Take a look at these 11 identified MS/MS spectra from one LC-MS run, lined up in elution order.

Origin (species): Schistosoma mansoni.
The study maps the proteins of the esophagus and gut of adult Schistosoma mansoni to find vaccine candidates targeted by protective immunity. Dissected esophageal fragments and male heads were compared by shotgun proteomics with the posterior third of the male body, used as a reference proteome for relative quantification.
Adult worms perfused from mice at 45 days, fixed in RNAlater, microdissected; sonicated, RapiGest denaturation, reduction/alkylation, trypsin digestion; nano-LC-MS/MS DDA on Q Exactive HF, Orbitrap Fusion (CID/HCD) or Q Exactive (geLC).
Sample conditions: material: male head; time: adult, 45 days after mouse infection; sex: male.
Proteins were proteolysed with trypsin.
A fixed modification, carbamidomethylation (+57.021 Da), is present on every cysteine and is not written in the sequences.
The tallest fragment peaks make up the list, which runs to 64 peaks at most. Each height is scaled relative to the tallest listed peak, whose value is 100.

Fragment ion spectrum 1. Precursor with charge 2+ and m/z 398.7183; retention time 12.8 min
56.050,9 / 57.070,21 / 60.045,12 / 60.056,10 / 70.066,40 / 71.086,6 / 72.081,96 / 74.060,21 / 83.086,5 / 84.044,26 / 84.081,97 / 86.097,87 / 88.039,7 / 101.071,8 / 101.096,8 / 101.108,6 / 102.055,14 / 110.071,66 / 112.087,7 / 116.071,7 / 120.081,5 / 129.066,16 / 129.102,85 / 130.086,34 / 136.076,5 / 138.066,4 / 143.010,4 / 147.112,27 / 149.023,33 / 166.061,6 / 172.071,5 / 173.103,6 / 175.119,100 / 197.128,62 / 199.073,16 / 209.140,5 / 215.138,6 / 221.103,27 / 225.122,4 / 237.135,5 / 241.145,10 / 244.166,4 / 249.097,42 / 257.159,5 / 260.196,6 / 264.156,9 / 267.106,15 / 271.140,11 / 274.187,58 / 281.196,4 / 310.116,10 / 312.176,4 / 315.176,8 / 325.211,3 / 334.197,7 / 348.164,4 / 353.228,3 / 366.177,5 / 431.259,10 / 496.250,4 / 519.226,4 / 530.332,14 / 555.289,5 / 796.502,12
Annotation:
147.112,y1
260.196,y2
431.259,y4
530.332,y5
334.197,y6^2
267.106,b2
366.177,b3
129.102,y1-18
130.086,y1-17
249.097,b2-18
348.164,b3-18
519.226,b5-18
102.055,a1
271.140,VGN internal
72.081,Imm-V
84.044,Imm-E-18
84.081,Imm-K-17
86.097,Imm-L/I
101.108,Imm-K
110.071,Imm-H
Putative peptide: EHVGNLK, 99%
Molecular formula: C34H57N11O11
Observed mass: 795.422 Da

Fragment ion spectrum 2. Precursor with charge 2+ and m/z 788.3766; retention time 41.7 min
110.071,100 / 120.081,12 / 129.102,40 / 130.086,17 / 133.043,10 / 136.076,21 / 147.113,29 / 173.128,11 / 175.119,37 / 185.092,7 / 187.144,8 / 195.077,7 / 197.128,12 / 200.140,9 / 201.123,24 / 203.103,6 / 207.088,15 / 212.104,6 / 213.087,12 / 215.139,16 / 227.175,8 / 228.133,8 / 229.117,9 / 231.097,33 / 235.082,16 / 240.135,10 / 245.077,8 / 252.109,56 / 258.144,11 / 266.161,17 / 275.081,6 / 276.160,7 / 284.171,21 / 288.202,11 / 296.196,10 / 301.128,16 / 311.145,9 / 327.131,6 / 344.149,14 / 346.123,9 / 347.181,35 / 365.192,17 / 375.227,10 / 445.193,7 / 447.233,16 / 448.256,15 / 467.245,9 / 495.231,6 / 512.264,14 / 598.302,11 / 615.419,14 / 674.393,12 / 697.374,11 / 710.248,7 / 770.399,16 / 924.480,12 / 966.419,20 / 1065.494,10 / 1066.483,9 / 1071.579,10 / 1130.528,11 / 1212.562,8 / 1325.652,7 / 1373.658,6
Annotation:
147.113,y1
276.160,y2
375.227,y3
1071.579,y9
231.097,b2
129.102,y1-18
130.086,y1-17
258.144,y2-18
213.087,b2-18
327.131,b4-18
203.103,a2
275.081,GGC internal
598.302,PVTHY internal
110.071,Imm-H
133.043,Imm-C(cam)
136.076,Imm-Y
Putative peptide: ETGGCPVTHYVVEK, 90%
Molecular formula: C68H106N18O23S
Observed mass: 1574.739 Da
Probably mixed in: HNLFVSSTEDYHK, 2+, precursor 788.88. Ions: b2 252.109, y2 284.171, b3 365.192, y3 447.233, b4 512.264, y8 966.419

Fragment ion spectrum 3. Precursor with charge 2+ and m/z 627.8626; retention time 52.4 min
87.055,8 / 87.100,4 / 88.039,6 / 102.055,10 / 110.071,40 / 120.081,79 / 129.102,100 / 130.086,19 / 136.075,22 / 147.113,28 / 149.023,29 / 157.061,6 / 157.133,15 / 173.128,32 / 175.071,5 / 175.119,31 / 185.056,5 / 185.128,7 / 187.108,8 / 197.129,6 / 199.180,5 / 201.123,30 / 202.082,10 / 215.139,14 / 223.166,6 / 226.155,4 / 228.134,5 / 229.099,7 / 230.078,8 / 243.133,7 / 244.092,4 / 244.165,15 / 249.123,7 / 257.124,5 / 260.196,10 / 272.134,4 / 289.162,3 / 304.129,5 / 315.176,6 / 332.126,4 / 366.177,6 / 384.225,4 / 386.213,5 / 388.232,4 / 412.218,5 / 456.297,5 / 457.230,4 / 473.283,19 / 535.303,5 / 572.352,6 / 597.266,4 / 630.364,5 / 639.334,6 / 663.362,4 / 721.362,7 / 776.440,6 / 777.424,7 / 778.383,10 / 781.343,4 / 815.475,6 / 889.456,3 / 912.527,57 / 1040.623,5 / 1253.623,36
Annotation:
175.119,y1
289.162,y2
388.232,y3
815.475,y7
912.527,y8
1040.623,y9
272.134,y2-17
88.039,a1
187.108,a2
87.055,Imm-N
Putative peptide: DVKPSNILVNR, 90%
Molecular formula: C54H95N17O17
Observed mass: 1253.711 Da

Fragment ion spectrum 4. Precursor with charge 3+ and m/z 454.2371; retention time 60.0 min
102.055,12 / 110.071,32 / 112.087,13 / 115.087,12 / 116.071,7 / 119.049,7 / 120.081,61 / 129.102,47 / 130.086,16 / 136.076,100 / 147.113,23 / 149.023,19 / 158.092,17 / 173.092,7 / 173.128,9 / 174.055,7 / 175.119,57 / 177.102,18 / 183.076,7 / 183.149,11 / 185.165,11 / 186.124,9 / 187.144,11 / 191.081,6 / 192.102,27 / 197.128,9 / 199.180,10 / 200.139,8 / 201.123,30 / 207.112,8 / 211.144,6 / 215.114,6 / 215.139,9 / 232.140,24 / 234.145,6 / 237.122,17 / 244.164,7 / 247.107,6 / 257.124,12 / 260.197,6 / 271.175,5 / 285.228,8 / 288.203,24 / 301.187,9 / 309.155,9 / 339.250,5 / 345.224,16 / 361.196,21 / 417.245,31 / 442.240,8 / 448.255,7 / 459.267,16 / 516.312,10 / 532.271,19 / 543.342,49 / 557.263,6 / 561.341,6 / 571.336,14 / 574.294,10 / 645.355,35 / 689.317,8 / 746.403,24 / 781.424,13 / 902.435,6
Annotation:
175.119,y1
232.140,y2
345.224,y3
459.267,y4
574.294,y5
689.317,y6
361.196,b3
571.336,b5
902.435,b8
158.092,y1-17
215.114,y2-17
442.240,y4-17
557.263,y5-17
177.102,a2
543.342,a5
112.087,Imm-R-17
120.081,Imm-F
Putative peptide: GFRPLTDDNLGR, 99%
Molecular formula: C58H93N19O19
Observed mass: 1359.689 Da

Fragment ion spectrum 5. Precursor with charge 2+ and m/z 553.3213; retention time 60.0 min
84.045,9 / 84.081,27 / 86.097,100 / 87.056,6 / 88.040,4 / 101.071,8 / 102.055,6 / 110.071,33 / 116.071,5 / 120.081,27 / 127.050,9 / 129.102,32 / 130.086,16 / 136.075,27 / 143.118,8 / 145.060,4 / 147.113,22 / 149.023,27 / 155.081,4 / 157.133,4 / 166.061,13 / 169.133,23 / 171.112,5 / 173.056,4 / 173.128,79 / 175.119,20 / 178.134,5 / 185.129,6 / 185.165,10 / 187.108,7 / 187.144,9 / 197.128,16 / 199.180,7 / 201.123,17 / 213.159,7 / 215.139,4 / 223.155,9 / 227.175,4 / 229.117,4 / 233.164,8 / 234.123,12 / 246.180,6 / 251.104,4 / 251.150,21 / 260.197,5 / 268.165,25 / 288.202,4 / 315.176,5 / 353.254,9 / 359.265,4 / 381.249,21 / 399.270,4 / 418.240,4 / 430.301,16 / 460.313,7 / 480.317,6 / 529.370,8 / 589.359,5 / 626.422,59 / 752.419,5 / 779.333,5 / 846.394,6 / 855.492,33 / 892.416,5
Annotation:
175.119,y1
288.202,y2
855.492,y7
251.150,b2
223.155,a2
84.045,Imm-E-18
86.097,Imm-L/I
102.055,Imm-E
110.071,Imm-H
Putative peptide: LHPVEELIR, 90%
Molecular formula: C50H84N14O14
Observed mass: 1104.628 Da

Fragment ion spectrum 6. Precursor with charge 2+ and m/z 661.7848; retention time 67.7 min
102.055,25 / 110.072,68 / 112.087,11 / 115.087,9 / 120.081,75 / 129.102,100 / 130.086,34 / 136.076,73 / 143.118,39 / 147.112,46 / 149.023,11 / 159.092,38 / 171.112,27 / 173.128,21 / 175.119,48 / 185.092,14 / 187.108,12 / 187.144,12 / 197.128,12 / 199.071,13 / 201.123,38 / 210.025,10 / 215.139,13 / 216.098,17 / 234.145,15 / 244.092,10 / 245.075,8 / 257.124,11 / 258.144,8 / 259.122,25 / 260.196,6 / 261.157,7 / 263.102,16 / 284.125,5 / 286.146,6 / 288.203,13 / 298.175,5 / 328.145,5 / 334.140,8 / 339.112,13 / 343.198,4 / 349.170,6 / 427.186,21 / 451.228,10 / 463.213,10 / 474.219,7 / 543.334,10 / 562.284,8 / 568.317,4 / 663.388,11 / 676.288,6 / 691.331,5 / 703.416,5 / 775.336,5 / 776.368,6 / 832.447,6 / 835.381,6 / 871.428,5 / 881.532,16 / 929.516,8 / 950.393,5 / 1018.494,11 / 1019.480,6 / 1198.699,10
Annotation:
147.112,y1
234.145,y2
349.170,y3
463.213,y4
562.284,y5
691.331,y6
835.381,y8
950.393,y9
129.102,y1-18
130.086,y1-17
102.055,Imm-E
159.092,Imm-W
Putative peptide: WWDGSEVNDSK, 99%
Molecular formula: C58H79N15O21
Observed mass: 1321.555 Da

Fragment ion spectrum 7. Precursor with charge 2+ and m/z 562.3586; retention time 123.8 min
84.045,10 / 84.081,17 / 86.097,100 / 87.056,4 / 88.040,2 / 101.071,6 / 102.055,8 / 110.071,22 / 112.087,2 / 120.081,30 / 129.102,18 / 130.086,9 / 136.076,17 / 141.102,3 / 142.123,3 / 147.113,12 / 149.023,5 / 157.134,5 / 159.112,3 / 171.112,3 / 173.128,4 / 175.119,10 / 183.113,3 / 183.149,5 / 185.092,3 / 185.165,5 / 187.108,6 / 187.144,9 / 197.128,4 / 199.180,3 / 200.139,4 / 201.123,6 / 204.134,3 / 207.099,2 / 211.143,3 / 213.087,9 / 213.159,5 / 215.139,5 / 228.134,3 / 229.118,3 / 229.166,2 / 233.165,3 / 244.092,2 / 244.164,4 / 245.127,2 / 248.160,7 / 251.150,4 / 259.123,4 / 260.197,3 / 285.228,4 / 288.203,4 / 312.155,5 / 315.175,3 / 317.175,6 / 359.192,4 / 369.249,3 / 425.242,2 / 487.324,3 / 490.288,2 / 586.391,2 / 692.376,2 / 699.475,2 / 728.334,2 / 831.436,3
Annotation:
147.113,y1
260.197,y2
487.324,y4
586.391,y5
699.475,y6
211.143,b2
425.242,b4
129.102,y1-18
130.086,y1-17
183.149,a2
312.155,PDV internal
84.045,Imm-Q-17
84.081,Imm-K-17
86.097,Imm-L/I
88.040,Imm-D
101.071,Imm-Q
Putative peptide: LPDVLVVQLK, 99%
Molecular formula: C53H94N12O14
Observed mass: 1122.703 Da

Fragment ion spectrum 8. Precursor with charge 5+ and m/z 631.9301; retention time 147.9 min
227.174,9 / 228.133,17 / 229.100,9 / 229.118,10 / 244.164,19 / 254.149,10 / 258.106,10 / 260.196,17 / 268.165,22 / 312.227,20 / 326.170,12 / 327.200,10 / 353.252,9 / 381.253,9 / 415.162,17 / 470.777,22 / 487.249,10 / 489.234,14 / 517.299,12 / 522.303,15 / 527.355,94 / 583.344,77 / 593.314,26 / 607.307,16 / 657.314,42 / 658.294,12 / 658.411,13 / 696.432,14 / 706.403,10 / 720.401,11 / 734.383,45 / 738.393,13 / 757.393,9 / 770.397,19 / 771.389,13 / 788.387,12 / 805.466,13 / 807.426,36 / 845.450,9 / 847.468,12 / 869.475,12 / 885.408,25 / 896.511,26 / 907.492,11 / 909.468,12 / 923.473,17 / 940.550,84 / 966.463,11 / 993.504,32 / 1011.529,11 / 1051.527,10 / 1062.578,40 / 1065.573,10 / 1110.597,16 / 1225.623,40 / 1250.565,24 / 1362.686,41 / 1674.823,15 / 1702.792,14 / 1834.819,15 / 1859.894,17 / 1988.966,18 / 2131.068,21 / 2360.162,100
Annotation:
260.196,y2
527.355,y5
896.511,y8
1011.529,y9
1110.597,y10
1225.623,y11
1362.686,y12
738.393,y13^2
909.468,y16^2
2360.162,y21
312.227,b3
993.504,y9-18
258.106,AAD internal
268.165,PGL internal
327.200,VIN internal
415.162,ADPM internal
Putative peptide: VIVINAADPMADKLNDIHDVDTHMPGLLK, 90%
Molecular formula: C138H227N37O43S2
Observed mass: 3154.614 Da

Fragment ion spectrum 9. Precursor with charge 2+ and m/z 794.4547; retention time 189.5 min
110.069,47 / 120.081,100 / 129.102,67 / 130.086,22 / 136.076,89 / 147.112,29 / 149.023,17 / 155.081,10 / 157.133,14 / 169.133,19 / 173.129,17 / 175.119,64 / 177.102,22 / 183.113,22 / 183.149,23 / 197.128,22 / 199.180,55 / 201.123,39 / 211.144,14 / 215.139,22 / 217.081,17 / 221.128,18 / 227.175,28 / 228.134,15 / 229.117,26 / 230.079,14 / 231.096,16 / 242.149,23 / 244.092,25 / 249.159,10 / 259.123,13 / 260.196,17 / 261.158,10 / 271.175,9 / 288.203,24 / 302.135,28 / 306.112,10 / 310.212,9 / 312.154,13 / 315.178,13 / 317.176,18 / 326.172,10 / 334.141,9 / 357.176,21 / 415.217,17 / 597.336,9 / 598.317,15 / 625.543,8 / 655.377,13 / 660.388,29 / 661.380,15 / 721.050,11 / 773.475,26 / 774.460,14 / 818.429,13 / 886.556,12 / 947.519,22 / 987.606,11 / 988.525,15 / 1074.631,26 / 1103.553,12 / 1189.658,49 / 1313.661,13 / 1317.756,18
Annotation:
147.112,y1
260.196,y2
947.519,y8
227.175,b2
129.102,y1-18
130.086,y1-17
310.212,b3-18
199.180,a2
Putative peptide: LITEAIIQMSDILK, 90%
Molecular formula: C71H126N16O22S
Observed mass: 1586.895 Da

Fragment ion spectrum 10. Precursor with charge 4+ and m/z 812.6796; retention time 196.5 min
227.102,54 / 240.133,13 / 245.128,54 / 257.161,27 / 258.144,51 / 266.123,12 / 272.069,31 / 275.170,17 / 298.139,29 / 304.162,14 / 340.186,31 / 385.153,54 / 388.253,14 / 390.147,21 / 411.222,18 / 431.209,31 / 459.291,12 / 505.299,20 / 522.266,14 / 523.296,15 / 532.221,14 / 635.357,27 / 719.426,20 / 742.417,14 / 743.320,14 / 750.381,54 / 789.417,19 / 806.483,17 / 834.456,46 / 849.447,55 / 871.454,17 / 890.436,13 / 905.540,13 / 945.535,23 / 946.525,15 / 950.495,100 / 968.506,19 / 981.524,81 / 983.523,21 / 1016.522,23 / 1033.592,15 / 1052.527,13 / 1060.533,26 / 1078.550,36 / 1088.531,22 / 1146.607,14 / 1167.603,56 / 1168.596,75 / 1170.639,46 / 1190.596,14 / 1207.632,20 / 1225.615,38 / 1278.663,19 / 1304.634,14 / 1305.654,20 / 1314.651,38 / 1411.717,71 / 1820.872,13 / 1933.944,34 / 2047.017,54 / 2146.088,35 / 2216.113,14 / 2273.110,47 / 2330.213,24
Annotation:
275.170,y2
388.253,y3
459.291,y4
806.483,y7
905.540,y8
1033.592,y9
298.139,b3
411.222,b4
257.161,y2-18
258.144,y2-17
Putative peptide: APELLFRPDLMGQEYFGIHQVLAYAIQK, 90%
Molecular formula: C152H231N37O40S
Observed mass: 3246.689 Da

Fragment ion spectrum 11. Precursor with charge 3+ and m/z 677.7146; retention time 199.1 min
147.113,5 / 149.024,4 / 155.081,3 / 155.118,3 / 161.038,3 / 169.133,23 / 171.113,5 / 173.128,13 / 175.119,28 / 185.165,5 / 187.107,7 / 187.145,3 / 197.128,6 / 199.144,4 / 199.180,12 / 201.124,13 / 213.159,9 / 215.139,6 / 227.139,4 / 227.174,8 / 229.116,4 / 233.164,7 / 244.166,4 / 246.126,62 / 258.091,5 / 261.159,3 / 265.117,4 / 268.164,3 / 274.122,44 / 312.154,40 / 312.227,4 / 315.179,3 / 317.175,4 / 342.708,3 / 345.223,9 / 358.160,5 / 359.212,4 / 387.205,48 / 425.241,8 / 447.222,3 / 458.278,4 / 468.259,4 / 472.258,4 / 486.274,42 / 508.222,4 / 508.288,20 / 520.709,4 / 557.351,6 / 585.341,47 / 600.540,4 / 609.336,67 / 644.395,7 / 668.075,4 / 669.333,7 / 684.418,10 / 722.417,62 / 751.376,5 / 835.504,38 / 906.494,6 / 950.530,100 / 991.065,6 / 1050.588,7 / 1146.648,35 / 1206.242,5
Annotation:
175.119,y1
345.223,y3
508.288,y4
609.336,y5
722.417,y6
835.504,y7
950.530,y8
1146.648,y10
274.122,b2
387.205,b3
486.274,b4
585.341,b5
684.418,b6
468.259,b4-18
246.126,a2
359.212,a3
458.278,a4
169.133,PV-28 internal
171.113,VA internal
185.165,IV-28 internal
187.107,VS internal
187.145,LT-28 internal
197.128,PV internal
199.144,VV internal
199.180,II-28 internal
201.124,DI-28 internal
213.159,IV internal
215.139,LT internal
227.174,II internal
229.116,DI internal
265.117,TY internal
312.154,PVD internal
312.227,IVV internal
425.241,PVDI internal
Putative peptide: CIIVVVSNPVDILTYVAR, 99%
Molecular formula: C92H155N23O26S
Observed mass: 2030.122 Da